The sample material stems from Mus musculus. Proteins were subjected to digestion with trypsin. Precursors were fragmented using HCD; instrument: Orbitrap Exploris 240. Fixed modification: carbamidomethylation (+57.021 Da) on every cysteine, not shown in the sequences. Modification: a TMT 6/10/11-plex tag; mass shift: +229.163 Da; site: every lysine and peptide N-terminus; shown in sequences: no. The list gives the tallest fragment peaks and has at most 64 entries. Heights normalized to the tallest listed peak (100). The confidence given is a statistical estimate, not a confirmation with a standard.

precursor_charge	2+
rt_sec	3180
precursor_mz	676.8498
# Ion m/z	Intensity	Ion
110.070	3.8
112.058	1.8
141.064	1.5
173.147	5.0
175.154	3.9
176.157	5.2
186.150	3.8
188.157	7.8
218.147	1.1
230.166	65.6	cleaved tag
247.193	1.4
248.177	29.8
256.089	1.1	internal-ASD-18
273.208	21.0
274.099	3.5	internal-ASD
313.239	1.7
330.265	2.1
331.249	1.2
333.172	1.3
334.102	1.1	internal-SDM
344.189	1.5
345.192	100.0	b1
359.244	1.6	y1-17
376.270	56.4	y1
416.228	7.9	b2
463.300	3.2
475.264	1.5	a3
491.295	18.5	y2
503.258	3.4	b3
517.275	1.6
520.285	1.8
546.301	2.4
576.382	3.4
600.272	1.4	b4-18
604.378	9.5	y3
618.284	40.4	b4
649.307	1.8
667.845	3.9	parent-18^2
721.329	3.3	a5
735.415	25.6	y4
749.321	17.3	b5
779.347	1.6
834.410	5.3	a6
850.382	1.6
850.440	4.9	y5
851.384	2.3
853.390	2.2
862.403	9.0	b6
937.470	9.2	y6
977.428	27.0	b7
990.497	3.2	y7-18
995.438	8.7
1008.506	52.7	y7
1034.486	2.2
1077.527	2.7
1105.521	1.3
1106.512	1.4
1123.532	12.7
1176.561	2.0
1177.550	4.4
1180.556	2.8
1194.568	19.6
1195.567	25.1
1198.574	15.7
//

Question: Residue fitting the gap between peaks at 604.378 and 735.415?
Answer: The match is methionine (M): gap 131.037, residue mass 131.040.

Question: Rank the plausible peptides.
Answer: N[Deamidated]ASDMIDK 99%

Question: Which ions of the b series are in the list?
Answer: b1, b2, b3, b4, b5, b6 and b7.

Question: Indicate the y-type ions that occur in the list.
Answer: y1, y2, y3, y4, y5, y6 and y7.

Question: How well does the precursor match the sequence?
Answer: Calculation gives m/z 676.8602, hence an error of -15.4 ppm.

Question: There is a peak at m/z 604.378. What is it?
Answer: The ion observed at m/z 604.378 is y3. It represents the last 3 residues (IDK), charge 1+.